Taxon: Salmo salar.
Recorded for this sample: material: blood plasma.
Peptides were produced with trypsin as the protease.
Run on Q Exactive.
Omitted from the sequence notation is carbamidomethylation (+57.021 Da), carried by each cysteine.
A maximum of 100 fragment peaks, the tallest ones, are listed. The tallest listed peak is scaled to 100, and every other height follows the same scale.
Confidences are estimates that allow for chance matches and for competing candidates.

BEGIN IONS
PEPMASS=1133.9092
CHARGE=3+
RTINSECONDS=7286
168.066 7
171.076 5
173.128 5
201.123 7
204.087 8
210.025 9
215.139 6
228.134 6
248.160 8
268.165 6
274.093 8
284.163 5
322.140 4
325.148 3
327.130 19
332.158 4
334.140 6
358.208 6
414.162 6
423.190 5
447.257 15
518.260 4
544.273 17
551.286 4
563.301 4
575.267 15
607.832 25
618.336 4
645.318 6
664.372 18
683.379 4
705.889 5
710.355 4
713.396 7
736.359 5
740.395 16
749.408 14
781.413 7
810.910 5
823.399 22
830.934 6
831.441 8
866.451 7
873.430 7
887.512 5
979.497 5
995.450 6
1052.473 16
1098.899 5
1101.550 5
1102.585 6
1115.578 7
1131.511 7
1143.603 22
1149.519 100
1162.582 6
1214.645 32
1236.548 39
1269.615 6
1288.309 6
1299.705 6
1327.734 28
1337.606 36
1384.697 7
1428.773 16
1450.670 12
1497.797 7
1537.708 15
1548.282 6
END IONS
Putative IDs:
1. LDSLQRPFSVAITSYALSLTSPGGDSASMAQTK | 0.99
Elemental formula: C147H239N39O51S
Monoisotopic mass: 3398.7028 Da
Mass error: +0.9 ppm
Share of listed intensity explained: 72%
Protein match: Complement C4 (LOC106612870, A0A1S3T028)
Protein positions: 1171-1203
Protein's organism: Salmo salar
Observed mass: 3398.706 Da
Stretches of unproven order: L1-R6, P7-V10, S14-L17, G24-D25, A27-M29, A30-Q31, T32-K33
Annotated peaks:
201.123 a2
215.139 internal IT
248.160 y2
322.140 internal SYA
327.130 internal PGGD
332.158 internal PFS
358.208 y3-H2O
414.162 internal PGGDS
423.190 internal TSYA
447.257 y4
563.301 b10-H2O^2+
575.267 y12^2+
607.832 b11^2+
664.372 b12^2+
705.889 b13-H2O^2+
713.396 b6
736.359 y7
749.408 b14-H2O^2+
823.399 y8
830.934 b15-H2O^2+
831.441 b15-NH3^2+
866.451 b16-H2O^2+
995.450 y10
1052.473 y11
1131.511 y12-H2O
1143.603 b10
1149.519 y12
1214.645 b11
1236.548 y13
1327.734 b12
1337.606 y14
1428.773 b13
1450.670 y15
1497.797 b14-H2O
1537.708 y16